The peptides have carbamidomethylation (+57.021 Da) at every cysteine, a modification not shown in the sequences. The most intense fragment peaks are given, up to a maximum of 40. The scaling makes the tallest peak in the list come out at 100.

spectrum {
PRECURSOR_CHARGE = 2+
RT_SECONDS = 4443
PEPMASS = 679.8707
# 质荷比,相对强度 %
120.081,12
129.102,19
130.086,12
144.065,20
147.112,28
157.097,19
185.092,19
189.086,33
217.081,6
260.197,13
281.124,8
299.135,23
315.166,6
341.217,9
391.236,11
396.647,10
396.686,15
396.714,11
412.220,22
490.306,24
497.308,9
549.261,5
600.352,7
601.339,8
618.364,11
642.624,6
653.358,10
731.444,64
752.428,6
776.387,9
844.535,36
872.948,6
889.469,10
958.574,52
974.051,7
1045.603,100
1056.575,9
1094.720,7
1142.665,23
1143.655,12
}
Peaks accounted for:
m/z 1045.603: y9
m/z 731.444: y6
m/z 958.574: y8
m/z 844.535: y7
m/z 189.086: a2
m/z 147.112: y1
m/z 490.306: y4
m/z 1142.665: y10
m/z 299.135: int(PSN)
m/z 412.220: int(PSNL)
m/z 185.092: int(PS)
m/z 157.097: int(PS-CO)
m/z 129.102: y1-H2O
m/z 260.197: y2
m/z 130.086: y1-NH3
m/z 618.364: y5
m/z 391.236: y3
m/z 653.358: int(PSNLLQ)
m/z 341.217: int(NLL)
m/z 601.339: y5-NH3
m/z 281.124: int(PSN-H2O)
m/z 217.081: b2
m/z 315.166: int(SNL)
Candidate: DTPSNLLQVMLK 99%
Molecular formula: C59H103N15O19S
Explained intensity: 77%
Bond coverage: 10 of 11
Precursor neutral mass: 1357.727 Da

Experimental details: Source organism: Schistosoma mansoni. Sample details: material: esophageal fragment of adult worm; time: adult, 45 days after mouse infection. Peptides were produced with trypsin as the protease. Instrument used: Q Exactive HF.